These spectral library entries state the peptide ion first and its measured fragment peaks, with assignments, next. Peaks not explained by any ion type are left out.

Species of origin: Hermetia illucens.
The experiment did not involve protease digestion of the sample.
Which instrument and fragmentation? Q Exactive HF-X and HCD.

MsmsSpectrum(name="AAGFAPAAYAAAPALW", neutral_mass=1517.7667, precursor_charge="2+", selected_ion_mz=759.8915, ms2=[(115.087, 11, "a2"), (120.081, 32, "immonium F"), (136.076, 96, "immonium Y"), (143.082, 11, "b2"), (159.092, 30, "immonium W"), (205.097, 100, "y1"), (240.135, 41, "internal APA"), (282.181, 65, "internal PAL"), (311.172, 14, "internal APAA"), (318.182, 48, "y2"), (319.179, 21, "a4"), (347.173, 19, "b4"), (353.217, 24, "internal APAL"), (373.188, 11, "internal GFAP"), (390.214, 11, "a5"), (418.210, 15, "b5"), (474.236, 22, "internal PAAYA"), (486.271, 41, "y4"), (545.270, 31, "internal PAAYAA"), (586.299, 11, "b7"), (820.406, 11, "b9"), (891.432, 14, "b10"), (962.479, 21, "b11"), (1033.501, 20, "b12")])
Conf.: confident, 99%

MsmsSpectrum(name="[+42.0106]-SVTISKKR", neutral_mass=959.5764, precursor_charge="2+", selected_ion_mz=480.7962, ms2=[(72.082, 100, "immonium V"), (74.061, 12, "immonium T"), (84.082, 45, "immonium K-NH3"), (86.097, 33, "immonium L/I"), (102.056, 6, "a1"), (130.050, 11, "b1"), (175.119, 20, "y1"), (187.144, 20, "internal TI-CO"), (201.124, 7, "a2"), (211.108, 34, "b2-H2O"), (215.139, 5, "internal TI"), (216.135, 5, "internal SK"), (229.119, 17, "b2"), (302.172, 5, "a3"), (303.213, 6, "y2"), (312.156, 22, "b3-H2O"), (316.216, 8, "y5 2+"), (330.166, 14, "b3"), (366.740, 26, "y6 2+"), (416.275, 10, "y7 2+"), (425.241, 5, "b4-H2O"), (431.313, 6, "y3"), (471.792, 7, "precursor-H2O 2+"), (518.342, 48, "y4"), (631.426, 29, "y5"), (732.474, 30, "y6")])
Conf.: confident, 99%

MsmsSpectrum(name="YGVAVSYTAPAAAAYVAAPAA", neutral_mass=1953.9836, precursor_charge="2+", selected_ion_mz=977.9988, ms2=[(136.076, 34, "immonium Y"), (141.102, 24, "internal AP-CO"), (161.092, 6, "y2"), (169.097, 53, "internal AP"), (171.113, 5, "internal VA"), (221.091, 3, "b2"), (228.134, 3, "internal GVA"), (235.108, 2, "internal AY"), (235.144, 3, "internal YV-CO"), (240.135, 11, "y3-H2O"), (258.145, 100, "y3"), (263.139, 4, "internal YV"), (311.172, 8, "y4-H2O"), (320.161, 5, "b3"), (329.183, 11, "y4"), (334.179, 3, "internal AYV"), (341.182, 3, "internal TAPA"), (382.208, 8, "internal PAAAA"), (391.197, 8, "b4"), (490.268, 6, "b5"), (545.272, 9, "internal PAAAAY"), (559.290, 2, "b6-H2O"), (823.404, 2, "b8-H2O"), (894.433, 4, "b9-H2O"), (912.447, 5, "b9"), (1080.537, 3, "b11"), (1151.572, 4, "b12"), (1222.621, 4, "b13"), (1275.639, 4, "b14-H2O"), (1293.648, 9, "b14")])
Conf.: confident, 99%

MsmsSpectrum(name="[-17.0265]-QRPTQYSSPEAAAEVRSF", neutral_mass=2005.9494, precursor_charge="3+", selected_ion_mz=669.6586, ms2=[(143.082, 10, "internal AA"), (199.109, 43, "internal PT"), (227.103, 59, "internal PE"), (268.141, 19, "b2"), (298.141, 37, "internal PEA"), (369.177, 8, "internal PEAA"), (379.186, 8, "b6 2+"), (409.220, 12, "y3"), (413.696, 8, "b7-H2O 2+"), (457.210, 9, "b8-H2O 2+"), (466.244, 11, "b4"), (490.277, 8, "y4-H2O"), (508.291, 50, "y4"), (538.772, 18, "y10 2+"), (579.265, 7, "b10 2+"), (594.300, 52, "b5"), (619.321, 14, "y5-H2O"), (637.331, 39, "y5"), (690.359, 10, "y6-H2O"), (708.368, 74, "y6"), (729.367, 11, "a6"), (757.362, 37, "b6"), (761.390, 8, "y7-H2O"), (779.407, 59, "y7"), (826.382, 16, "b7-H2O"), (832.432, 14, "y8-H2O"), (844.402, 32, "b7"), (850.445, 64, "y8"), (903.429, 43, "a8"), (913.415, 39, "b8-H2O"), (931.428, 100, "b8"), (961.469, 11, "y9-H2O"), (979.487, 21, "y9"), (1058.527, 10, "y10-H2O"), (1076.540, 31, "y10"), (1129.530, 9, "a10"), (1157.519, 41, "b10"), (1163.574, 7, "y11"), (1228.562, 8, "b11")])
Conf.: confident, 99%